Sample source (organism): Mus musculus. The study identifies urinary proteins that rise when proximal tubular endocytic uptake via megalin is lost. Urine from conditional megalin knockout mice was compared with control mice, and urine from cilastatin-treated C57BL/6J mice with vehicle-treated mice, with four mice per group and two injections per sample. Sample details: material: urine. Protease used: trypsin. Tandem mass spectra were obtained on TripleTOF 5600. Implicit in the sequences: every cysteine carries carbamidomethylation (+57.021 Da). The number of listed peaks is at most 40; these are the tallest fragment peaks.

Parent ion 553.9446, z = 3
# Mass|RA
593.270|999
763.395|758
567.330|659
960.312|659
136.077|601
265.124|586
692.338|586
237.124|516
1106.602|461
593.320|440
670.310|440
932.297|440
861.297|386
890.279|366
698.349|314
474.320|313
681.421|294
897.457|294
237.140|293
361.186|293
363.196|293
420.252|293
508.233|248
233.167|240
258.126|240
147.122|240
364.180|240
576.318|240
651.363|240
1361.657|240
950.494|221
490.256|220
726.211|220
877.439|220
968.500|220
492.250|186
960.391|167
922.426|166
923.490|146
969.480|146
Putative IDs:
1) TYIEYLNAVTESEK (prob. 90%)
Modifications: none; Monoisotopic mass: 1658.8039 Da; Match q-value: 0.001; Species: Mus musculus; Residues the ladder does not order: T1-Y2, I3-Y5, T10-K14
Identified fragments: y(5) = 593.270 | y(6) = 692.338 | y(7) = 763.395 | y(8) = 877.439 | y(12)^2 = 698.349 | b(5) = 670.310 | a(2) = 237.124 | imm(Y) = 136.077